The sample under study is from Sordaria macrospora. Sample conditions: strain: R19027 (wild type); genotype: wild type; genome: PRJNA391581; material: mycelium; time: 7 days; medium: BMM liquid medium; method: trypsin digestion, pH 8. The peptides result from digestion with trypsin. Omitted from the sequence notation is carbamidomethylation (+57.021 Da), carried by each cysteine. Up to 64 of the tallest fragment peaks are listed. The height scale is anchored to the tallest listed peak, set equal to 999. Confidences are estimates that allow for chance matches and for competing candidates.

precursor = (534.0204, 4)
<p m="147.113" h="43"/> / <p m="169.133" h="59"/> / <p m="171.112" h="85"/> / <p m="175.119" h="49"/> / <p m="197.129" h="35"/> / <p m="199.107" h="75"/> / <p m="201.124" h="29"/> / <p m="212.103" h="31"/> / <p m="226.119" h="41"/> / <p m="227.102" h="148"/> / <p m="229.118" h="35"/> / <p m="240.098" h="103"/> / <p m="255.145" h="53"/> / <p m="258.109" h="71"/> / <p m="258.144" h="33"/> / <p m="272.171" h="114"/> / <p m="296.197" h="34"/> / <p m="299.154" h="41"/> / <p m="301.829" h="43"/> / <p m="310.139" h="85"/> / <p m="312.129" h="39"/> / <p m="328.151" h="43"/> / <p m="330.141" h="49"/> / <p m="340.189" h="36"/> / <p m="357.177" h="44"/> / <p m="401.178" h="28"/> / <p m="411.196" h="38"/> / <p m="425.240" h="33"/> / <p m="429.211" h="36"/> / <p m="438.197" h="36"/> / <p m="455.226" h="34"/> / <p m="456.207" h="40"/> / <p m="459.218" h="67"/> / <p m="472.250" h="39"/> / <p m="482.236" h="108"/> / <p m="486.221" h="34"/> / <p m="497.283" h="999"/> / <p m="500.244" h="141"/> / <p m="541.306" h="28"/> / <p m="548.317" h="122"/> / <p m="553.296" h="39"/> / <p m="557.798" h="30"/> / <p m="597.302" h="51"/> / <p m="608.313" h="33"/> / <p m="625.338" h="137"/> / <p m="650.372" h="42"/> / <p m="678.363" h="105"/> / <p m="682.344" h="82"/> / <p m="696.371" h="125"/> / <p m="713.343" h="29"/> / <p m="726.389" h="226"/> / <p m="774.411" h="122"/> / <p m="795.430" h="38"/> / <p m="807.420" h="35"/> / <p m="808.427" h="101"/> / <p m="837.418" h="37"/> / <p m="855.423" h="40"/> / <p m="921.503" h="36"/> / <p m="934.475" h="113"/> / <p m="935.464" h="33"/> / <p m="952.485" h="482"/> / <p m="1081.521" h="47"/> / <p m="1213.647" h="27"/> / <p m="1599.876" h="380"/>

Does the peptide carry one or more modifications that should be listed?
No, there is none to report.

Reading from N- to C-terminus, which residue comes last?
R (arginine).

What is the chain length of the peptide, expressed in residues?
Residues: 21.

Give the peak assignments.
175.119 = y1 +R | 272.171 = y2 +P | 497.283 = y4 +PQ | 625.338 = y5 +Q | 726.389 = y6 +T | 855.423 = y7 +E | 952.485 = y8 +P | 1081.521 = y9 +E | 171.112 = b2 +VA | 258.144 = b3 +S | 429.211 = b6 +GGG | 500.244 = b7 +A | 597.302 = b8 +P | 696.371 = b9 +V | 795.430 = b10 +V | 255.145 = y2-NH3 | 608.313 = y5-NH3 | 837.418 = y7-H2O | 934.475 = y8-H2O | 935.464 = y8-NH3 | 411.196 = b6-H2O | 482.236 = b7-H2O | 678.363 = b9-H2O | 472.250 = a7 | 169.133 = int(PV-CO) | 197.129 = int(PV) | 199.107 = int(EP-CO) | 201.124 = int(VE-CO) | 226.119 = int(QP) | 227.102 = int(EP) | 229.118 = int(VE) | 240.098 = int(EQ-H2O) | 258.109 = int(EQ) | 296.197 = int(PVV) | 310.139 = int(PET-H2O) | 328.151 = int(PET) | 357.177 = int(VEQ) | 425.240 = int(PVVE) | 455.226 = int(TQPQ) | 456.207 = int(PETQ) | 486.221 = int(VEQE) | 553.296 = int(PVVEQ) | 682.344 = int(PVVEQE)

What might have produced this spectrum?
VASGGGAPVVEQEPETQPQPR
ID confidence: very strong
Could also be: nothing close